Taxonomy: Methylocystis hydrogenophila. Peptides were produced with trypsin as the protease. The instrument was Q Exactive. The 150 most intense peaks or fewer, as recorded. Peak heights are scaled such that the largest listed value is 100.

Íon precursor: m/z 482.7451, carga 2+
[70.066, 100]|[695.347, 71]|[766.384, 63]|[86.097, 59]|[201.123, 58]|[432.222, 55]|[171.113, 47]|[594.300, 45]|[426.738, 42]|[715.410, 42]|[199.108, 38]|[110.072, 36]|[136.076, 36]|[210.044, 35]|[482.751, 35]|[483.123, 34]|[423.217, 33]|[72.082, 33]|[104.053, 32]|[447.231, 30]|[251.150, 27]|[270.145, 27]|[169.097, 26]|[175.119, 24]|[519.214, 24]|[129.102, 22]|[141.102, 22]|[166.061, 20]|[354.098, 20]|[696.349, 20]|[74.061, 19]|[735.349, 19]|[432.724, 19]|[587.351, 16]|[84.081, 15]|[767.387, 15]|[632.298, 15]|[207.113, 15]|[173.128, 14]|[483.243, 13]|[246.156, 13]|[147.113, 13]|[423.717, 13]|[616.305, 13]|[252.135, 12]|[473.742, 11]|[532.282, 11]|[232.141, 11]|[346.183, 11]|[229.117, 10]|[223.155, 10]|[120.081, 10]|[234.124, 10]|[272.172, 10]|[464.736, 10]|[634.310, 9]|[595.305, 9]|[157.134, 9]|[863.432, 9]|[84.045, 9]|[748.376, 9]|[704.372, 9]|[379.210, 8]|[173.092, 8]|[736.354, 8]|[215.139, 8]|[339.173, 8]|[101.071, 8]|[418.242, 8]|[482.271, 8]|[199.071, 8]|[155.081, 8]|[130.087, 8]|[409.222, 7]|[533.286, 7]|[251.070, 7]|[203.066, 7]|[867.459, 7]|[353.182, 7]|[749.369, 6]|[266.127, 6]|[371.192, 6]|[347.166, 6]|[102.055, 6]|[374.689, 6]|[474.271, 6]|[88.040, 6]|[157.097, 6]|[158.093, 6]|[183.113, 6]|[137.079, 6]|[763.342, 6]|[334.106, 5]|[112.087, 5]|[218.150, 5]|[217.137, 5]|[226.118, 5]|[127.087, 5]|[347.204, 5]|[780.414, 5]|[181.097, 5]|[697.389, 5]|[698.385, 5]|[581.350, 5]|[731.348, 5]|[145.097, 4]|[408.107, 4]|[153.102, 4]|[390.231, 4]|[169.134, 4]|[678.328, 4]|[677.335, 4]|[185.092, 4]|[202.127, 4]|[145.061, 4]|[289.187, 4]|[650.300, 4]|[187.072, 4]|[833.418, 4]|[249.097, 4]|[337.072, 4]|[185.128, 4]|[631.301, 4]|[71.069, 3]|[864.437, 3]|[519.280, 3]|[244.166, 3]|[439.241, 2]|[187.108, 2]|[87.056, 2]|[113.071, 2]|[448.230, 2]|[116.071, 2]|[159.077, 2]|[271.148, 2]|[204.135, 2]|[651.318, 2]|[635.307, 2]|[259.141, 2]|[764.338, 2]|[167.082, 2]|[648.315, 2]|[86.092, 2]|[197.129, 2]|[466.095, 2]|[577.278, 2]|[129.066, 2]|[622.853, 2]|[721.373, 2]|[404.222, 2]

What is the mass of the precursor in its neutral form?
In daltons, 963.476, from (m/z − 1.00728) × 2.

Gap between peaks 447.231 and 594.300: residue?
The spacing of 147.069 matches phenylalanine (F), whose residue mass is 147.068.

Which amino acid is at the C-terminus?
That is arginine (R).

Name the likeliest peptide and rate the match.
TPATFTGNR
Certainty: almost certain, 99%

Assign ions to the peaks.
70.066 is immonium P | 695.347 is y6+ | 766.384 is y7+ | 432.222 is y8++ | 171.113 is a2+ | 594.300 is y5+ | 199.108 is b2+ | 423.217 is y8-H2O++ | 447.231 is y4+ | 270.145 is b3+ | 169.097 is int. PA | 175.119 is y1+ | 141.102 is int. PA-CO | 696.349 is y6+ M+1 | 74.061 is a1+ | 432.724 is y8++ M+1 | 767.387 is y7+ M+1 | 423.717 is y8-H2O++ M+1 | 252.135 is b3-H2O+ | 473.742 is p-H2O++ | 346.183 is y3+ | 120.081 is immonium F | 595.305 is y5+ M+1 | 863.432 is y8+ | 748.376 is y7-H2O+ | 173.092 is int. AT | 339.173 is y6-H2O++ | 155.081 is int. AT-H2O | 353.182 is b4-H2O+ | 371.192 is b4+ | 374.689 is y7-H2O++ | 158.093 is y1-NH3+ | 112.087 is immonium R-NH3 | 181.097 is b2-H2O+ | 145.097 is int. AT-CO | 677.335 is y6-H2O+ | 71.069 is immonium P M+1 | 864.437 is y8+ M+1 | 87.056 is immonium N | 448.230 is y4+ M+1 | 159.077 is int. TG | 271.148 is b3+ M+1 | 577.278 is y5-NH3+

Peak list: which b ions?
b2, b3 and b4.

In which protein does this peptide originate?
glycine dehydrogenase (aminomethyl-transferring) (F7D13_08910, A0ABX6EH87, Methylocystis rosea), residues 16 to 24; it is shared, with other genes numbering 1.